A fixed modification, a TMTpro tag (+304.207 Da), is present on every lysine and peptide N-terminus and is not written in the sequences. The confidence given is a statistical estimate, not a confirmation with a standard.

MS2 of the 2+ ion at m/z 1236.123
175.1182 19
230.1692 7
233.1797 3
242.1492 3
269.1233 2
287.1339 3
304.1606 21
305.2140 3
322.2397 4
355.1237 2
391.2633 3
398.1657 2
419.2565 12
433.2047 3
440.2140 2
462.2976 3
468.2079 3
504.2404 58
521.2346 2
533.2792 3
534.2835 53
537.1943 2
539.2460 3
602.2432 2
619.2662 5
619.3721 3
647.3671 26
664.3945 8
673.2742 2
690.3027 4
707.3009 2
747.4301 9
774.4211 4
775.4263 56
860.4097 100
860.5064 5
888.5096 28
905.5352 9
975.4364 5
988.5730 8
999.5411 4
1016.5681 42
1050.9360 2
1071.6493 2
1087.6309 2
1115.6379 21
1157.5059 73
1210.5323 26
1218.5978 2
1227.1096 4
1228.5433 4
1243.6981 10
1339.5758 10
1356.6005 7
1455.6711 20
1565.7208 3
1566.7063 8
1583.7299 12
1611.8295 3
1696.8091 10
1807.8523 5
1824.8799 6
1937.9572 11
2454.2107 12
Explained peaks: y1 +R 175.1182, y2 +E 304.1606, y3 +E 433.2047, y4 +A 504.2404, y5 +D 619.2662, y6 +A 690.3027, y8 +GL 860.4097, y9 +D 975.4364, y11 +E(-18.01)A 1157.5059, y12 +A 1228.5433, y13 +Q 1356.6005, y14 +V 1455.6711, y15 +Q 1583.7299, y16 +L 1696.8091, y17 +Q 1824.8799, y18 +L 1937.9572, b1 +N 419.2565, b2 +D 534.2835, b3 +L 647.3671, b4 +Q 775.4263, b5 +L 888.5096, b6 +Q 1016.5681, b7 +V 1115.6379, b8 +Q 1243.6981, b12 1611.8295, y2-NH3 287.1339, y5-NH3 602.2432, y6-NH3 673.2742, y12-H2O 1210.5323, y13-NH3 1339.5758, y15-H2O 1565.7208, y15-NH3 1566.7063, y17-NH3 1807.8523, b6-NH3 999.5411, a1 391.2633, a3 619.3721, a4 747.4301, a6 988.5730, precursor-H2O++ 1227.1096, internal LQ 242.1492, internal E(-18.01)ADG 355.1237, cleaved tag 305.2140
Peptide: NDLQLQVQAE(-18.01)ADGLADAEER - 85% or none of these - 15%
Modifications: dehydration on E10 | Formula: C97[13C]7H168N28[15N]2O39 | Monoisotopic mass: 2470.2260 Da | Matched intensity: 90% | Bonds covered: 17 of 19 | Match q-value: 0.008 | Precursor neutral mass: 2470.231 Da

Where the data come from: Sample: Mus musculus. Experimental condition: strain: C57BL/6J; genotype: wild type; mixed in run: ages 6, 15, 24 and 30 months. Digestion was done with trypsin. The mass spectrometer used for acquisition was Orbitrap Fusion Lumos.